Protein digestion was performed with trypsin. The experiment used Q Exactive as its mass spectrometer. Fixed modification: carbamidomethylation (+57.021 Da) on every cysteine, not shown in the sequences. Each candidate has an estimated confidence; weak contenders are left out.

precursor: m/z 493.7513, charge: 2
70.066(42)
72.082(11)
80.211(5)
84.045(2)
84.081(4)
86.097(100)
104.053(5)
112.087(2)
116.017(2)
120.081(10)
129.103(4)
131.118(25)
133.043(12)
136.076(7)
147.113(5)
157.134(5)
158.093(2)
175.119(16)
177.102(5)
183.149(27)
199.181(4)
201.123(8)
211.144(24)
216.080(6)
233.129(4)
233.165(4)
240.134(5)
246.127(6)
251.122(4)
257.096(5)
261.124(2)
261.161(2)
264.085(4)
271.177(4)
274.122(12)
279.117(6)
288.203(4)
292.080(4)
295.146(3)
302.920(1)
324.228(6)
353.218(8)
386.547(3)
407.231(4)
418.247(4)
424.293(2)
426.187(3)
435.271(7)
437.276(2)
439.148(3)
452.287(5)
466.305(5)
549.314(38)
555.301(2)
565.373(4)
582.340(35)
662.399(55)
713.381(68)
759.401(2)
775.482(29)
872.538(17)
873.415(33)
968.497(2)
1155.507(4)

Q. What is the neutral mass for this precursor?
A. The expression (m/z − 1.00728) × 2 evaluates to 985.488 Da.

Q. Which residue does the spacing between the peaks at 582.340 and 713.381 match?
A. The separation is 131.041, consistent with methionine (M) at residue mass 131.040.

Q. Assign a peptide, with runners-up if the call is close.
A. LCMFFLR
Match probability: 99%
Alternatives: none

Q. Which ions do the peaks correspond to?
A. y1+ (175.119) | y2+ (288.203) | y3+ (435.271) | y4+ (582.340) | y5+ (713.381) | y6+ (873.415) | b2+ (274.122) | y1-NH3+ (158.093) | y2-NH3+ (271.177) | y3-NH3+ (418.247) | a2+ (246.127) | int FL-CO (233.165) | int MF-CO (251.122) | int FL (261.161) | int CM-CO (264.085) | int MF (279.117) | int CM (292.080) | int FF (295.146) | int MFF (426.187) | int CMF (439.148) | imm L/I (86.097) | imm M (104.053) | imm R-NH3 (112.087) | imm F (120.081) | imm C(cam) (133.043)